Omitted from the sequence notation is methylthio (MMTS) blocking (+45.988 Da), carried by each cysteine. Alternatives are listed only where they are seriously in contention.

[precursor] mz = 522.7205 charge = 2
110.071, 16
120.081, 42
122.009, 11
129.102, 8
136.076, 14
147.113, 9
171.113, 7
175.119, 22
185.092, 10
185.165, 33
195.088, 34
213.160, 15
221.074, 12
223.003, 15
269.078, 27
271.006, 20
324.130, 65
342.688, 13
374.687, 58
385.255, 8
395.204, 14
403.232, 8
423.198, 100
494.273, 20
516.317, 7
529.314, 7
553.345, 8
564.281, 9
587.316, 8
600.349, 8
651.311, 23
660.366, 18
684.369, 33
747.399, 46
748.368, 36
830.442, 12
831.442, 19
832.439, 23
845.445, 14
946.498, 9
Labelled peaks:
175.119,y1
564.281,y4
651.311,y5
748.368,y6
374.687,y6^2+
587.316,y5-CH4SO
684.369,y6-CH4SO
342.688,y6-CH4SO^2+
269.078,a2
120.081,imm(F)
Suggested sequence: FCPSIEM[+15.9949]R (high, 99%)
PTMs: oxidation on M7; Chemical formula: C43H69N11O13S3; Calculated mass: 1043.4238 Da; Precursor mass error: +2.5 ppm; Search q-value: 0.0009; Neutral mass: 1043.426 Da
Looks chimeric with: CCSGSLVER, 2+, precursor 523.20. Ions: y3 403.232, y4 516.317, y6 660.366, y7 747.399

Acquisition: Sample species: Rattus norvegicus. Sample conditions: strain: BXH6 recombinant inbred; material: liver; genotype: Tuft1 nonsense mutant. The digest was prepared with trypsin. The instrument was Orbitrap Exploris 480, and the fragmentation method was HCD.